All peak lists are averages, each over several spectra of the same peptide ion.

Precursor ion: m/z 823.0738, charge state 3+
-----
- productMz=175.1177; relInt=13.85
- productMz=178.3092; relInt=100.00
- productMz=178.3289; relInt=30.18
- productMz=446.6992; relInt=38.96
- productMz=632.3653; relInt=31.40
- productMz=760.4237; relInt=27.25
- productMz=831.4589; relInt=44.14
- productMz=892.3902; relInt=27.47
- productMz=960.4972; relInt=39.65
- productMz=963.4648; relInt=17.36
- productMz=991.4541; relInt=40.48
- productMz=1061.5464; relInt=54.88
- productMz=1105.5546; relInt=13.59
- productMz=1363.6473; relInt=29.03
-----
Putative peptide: SGARPEFM(ox)VIGNMTEAQATTLAR
Match probability: 0.90
Alternatives: none close
Modified residues: oxidation on M8 | Chemical formula: C103H171N31O35S2 | Intensity explained: 72% | Protein's organism: Escherichia coli | Stretches of unproven order: S1-M8, G11-M13, A18-A22
Interpreted peaks: 175.1177 [y1]; 446.6992 [b8++]; 632.3653 [y6]; 760.4237 [y7]; 831.4589 [y8]; 892.3902 [b8]; 960.4972 [y9]; 963.4648 [a9]; 991.4541 [b9]; 1061.5464 [y10]; 1363.6473 [y13]

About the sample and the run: The sample material stems from Escherichia coli. Fragmented by HCD.